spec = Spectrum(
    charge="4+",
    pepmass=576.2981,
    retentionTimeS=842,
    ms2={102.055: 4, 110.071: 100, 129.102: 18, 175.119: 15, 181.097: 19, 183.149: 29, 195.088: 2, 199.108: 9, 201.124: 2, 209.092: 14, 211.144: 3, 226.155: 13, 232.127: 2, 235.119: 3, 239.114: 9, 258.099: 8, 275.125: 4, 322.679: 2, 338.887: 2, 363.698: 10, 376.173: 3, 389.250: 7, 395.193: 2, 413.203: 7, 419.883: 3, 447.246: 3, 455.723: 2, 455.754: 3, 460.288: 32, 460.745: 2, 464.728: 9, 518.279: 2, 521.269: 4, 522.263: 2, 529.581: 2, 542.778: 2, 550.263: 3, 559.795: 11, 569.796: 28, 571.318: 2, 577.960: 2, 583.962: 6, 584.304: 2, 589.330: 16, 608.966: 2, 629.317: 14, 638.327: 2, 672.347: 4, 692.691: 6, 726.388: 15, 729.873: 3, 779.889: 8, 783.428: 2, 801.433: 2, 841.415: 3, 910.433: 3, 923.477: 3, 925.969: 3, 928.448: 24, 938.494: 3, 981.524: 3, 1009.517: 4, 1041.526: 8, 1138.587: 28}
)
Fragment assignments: a1 102.06; imm(H) 110.07; y1 175.12; PI-CO internal 183.15; a2 199.11; VT internal 201.12; b2-H2O 209.09; PI internal 211.14; PK internal 226.16; HP internal 235.12; TH internal 239.11; HH internal 275.13; y6++ 363.70; THH internal 376.17; y3 389.25; PISD internal 413.20; y8-H2O++ 455.72; y4 460.29; y8++ 464.73; y9++ 521.27; PISDH internal 550.26; y10++ 569.80; y5-H2O 571.32; y15+++ 583.96; y5 589.33; y11-H2O++ 629.32; y11++ 638.33; b6-H2O 672.35; y18+++ 692.69; y6 726.39; b14-H2O++ 779.89; y7 841.42; y8-H2O 910.43; y16++ 925.97; y8 928.45; b9-H2O 1009.52; y9 1041.53; y10 1138.59
Peptide candidates:
- EPPKTHVTHHPISDHEATLR 50%
- EPPKTHVTHHPLSDHEATLR 50%

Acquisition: Sample organism: Homo sapiens. Experimental condition: strain: EBV-transformed B-lymphoblastoid cell line; material: cells; medium: RPMI with 10% fetal calf serum; extract: HLA-DQ bound peptides, anti-DQ affinity purification and acid elution; method: nano-LC C18, Q Exactive data-dependent acquisition, positive mode. Method used for fragmentation: HCD.